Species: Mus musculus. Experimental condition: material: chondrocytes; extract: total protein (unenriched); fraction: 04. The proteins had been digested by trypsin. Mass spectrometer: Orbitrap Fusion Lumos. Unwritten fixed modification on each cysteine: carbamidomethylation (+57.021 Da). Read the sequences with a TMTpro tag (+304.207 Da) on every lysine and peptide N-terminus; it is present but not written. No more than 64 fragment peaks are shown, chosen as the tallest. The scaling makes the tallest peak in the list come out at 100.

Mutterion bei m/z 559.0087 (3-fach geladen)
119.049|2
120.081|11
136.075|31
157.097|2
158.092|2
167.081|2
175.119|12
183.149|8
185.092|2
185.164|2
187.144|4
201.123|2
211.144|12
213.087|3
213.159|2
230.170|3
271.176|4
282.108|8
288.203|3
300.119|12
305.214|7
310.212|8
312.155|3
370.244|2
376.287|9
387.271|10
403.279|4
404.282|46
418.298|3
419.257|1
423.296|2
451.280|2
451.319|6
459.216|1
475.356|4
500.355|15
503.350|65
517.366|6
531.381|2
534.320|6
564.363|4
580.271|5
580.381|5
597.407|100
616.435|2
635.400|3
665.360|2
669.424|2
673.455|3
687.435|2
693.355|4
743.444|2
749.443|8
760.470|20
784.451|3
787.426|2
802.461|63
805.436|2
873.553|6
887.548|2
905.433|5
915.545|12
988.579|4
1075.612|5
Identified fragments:
136.075	Y immonium
157.097	int(PS-CO)
158.092	y1-NH3+
167.081	int(PS-H2O)
175.119	y1+
183.149	int(PL-CO)
185.092	int(PS)
185.164	int(LV-CO)
211.144	int(PL)
213.159	int(LV)
271.176	y2-NH3+
282.108	int(PSD-H2O)
288.203	y2+
300.119	int(PSD)
305.214	tag ion
310.212	int(PLV)
370.244	y3-NH3+
376.287	a1+
387.271	y3+
404.282	b1+
423.296	int(PLVL)
475.356	a2+
500.355	y4+
503.350	b2+
580.381	y5-NH3+
597.407	y5+
669.424	b4-H2O+
687.435	b4+
743.444	y6-NH3+
760.470	y6+
784.451	b5-H2O+
802.461	b5+
873.553	y7+
887.548	a6+
915.545	b6+
988.579	y8+
1075.612	y9+
Likeliest peptide: VVPSDLYPLVLR
Match confidence: confident
Theoretical neutral mass: 1674.0041 Da
Mass error: +0.1 ppm
Protein match: Nucleolar and coiled-body phosphoprotein 1 (Nolc1, E9Q5C9)
Species: Mus musculus
Neutral mass: 1674.004 Da
Order not shown by the fragments: none